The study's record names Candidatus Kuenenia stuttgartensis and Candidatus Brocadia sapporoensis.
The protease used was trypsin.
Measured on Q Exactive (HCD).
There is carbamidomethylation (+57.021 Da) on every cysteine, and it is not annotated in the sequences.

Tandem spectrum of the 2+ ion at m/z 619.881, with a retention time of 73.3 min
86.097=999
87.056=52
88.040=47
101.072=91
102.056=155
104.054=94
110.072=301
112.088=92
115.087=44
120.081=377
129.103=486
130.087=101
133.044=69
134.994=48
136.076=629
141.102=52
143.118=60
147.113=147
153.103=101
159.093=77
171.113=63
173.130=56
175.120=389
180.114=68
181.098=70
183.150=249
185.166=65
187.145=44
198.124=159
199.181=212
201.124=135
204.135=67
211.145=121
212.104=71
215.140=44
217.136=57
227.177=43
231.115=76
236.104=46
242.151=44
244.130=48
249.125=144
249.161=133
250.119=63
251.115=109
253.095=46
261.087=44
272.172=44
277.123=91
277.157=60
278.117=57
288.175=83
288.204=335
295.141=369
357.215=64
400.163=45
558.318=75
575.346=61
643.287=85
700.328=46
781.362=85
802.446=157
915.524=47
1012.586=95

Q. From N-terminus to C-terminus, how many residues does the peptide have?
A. A total of 11 residues.

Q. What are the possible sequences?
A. LIPLTQVADIR - 0.99

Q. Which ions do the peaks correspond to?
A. 86.097 imm. L/I | 88.040 imm. D | 101.072 imm. Q | 112.088 imm. R-17 | 175.120 y1 | 199.181 a2 | 227.177 b2 | 288.204 y2 | 802.446 y7 | 915.524 y8 | 1012.586 y9

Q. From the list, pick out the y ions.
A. y1, y2, y7, y8 and y9.